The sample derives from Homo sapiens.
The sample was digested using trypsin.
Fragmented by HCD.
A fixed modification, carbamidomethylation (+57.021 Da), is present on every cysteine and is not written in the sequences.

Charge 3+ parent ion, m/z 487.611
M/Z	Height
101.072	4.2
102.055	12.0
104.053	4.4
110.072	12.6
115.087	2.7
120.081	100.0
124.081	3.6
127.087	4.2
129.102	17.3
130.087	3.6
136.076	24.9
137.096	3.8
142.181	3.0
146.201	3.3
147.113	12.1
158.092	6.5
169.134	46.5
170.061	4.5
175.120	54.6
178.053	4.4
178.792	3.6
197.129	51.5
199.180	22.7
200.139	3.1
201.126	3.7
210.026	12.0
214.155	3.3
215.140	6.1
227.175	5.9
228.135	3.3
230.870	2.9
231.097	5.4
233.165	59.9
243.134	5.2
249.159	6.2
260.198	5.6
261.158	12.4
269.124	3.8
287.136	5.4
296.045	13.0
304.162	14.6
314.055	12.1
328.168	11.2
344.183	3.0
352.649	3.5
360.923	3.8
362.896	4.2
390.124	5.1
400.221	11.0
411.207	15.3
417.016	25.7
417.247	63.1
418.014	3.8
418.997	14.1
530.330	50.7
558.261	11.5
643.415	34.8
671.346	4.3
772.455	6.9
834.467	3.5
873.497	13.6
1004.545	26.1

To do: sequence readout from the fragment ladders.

With m/z 487.611 and charge 3+, the precursor has a neutral mass of 1459.811 Da.

Start at 19.018 (water plus a proton) and follow the y series from the C-terminus:
y1 175.120: +156.102 = R
y2 304.162: +129.042 = E
y3 417.247: +113.085 = L/I
y4 530.330: +113.083 = L/I
y5 643.415: +113.085 = L/I
y6 772.455: +129.040 = E
y7 873.497: +101.042 = T
y8 1004.545: +131.048 = M
End of the y ladder to MH+: 456.27 = a gap that this step does not resolve

So far the sequence reads <456.27>MTELLLER, with masses in place of the unread parts. L stands for leucine or isoleucine, which have the same mass.

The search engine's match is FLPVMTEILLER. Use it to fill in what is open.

- FLPV: calculated 456.274, observed 456.27
The peptide's calculated mass is 1459.811 Da.

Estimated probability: 99%
Fragment ions:
Imm-E: 102.055
Imm-M: 104.053
Imm-F: 120.081
y1-NH3: 158.092
int(PV-CO): 169.134
y1: 175.120
int(PV): 197.129
int(IL-CO): 199.180
int(EI-CO): 215.140
int(IL): 227.175
int(TE): 231.097
a2: 233.165
int(EI): 243.134
b2: 261.158
y2-NH3: 287.136
y2: 304.162
int(PVM): 328.168
int(TEI): 344.183
y3-NH3: 400.221
y3: 417.247
y4: 530.330
int(PVMTE): 558.261
y5: 643.415
int(PVMTEI): 671.346
y6: 772.455
y7: 873.497
y8: 1004.545